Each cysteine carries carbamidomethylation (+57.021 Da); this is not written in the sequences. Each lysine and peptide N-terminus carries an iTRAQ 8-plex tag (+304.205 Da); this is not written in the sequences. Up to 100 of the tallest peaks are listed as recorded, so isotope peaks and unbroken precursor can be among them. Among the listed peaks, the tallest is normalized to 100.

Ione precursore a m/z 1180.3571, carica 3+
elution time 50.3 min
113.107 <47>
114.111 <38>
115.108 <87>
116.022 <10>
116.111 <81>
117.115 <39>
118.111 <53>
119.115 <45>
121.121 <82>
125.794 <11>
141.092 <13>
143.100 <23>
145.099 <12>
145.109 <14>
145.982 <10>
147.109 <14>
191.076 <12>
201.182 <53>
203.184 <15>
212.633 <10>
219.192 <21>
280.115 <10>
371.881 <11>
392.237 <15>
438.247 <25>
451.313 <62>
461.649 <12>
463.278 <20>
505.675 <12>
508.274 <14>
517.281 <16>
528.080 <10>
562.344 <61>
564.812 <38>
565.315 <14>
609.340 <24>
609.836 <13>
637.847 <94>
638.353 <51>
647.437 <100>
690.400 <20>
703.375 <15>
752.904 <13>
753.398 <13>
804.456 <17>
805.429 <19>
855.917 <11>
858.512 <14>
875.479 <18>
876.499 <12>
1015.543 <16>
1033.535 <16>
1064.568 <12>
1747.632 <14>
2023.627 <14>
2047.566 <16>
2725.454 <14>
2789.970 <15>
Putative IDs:
  SAVQNAASIAGMVLTTEALVVEKPVK (90%)
Modified residues: only the fixed ones
Formula: C136[13C]21H272N39[15N]3O46S
Calculated monoisotopic mass: 3538.0572 Da
Protein: Chaperonin GroEL (groEL2, B0JMZ9)
Precursor neutral mass: 3538.049 Da
Order taken from the database: N5-A6, A7-S8, I9-K23, P24-V25
Identified fragments:
m/z 451.313: y1 +K
m/z 647.437: y3 +PV
m/z 392.237: b1 +S
m/z 463.278: b2 +A
m/z 562.344: b3 +V
m/z 690.400: b4 +Q
m/z 875.479: b6 +NA
m/z 1033.535: b8 +AS
m/z 1015.543: b8-18
m/z 113.107: reporter ion
m/z 114.111: reporter ion
m/z 115.108: reporter ion
m/z 116.111: reporter ion
m/z 117.115: reporter ion
m/z 118.111: reporter ion
m/z 119.115: reporter ion
m/z 121.121: reporter ion

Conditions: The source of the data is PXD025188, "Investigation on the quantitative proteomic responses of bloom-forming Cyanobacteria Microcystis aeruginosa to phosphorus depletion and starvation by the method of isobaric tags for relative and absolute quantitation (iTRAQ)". The biological material was derived from Microcystis aeruginosa. Sample details: strain: FACHB-905; material: cells; medium: BG-11 with varied phosphorus; time: 7 days; mixed conditions: phosphorus 5.4 mg/L (2 replicates), 0.054 mg/L (3 replicates), 0 mg/L (3 replicates); fraction: SCX fraction 9. Enzyme: trypsin. Setup: Q Exactive HF, HCD.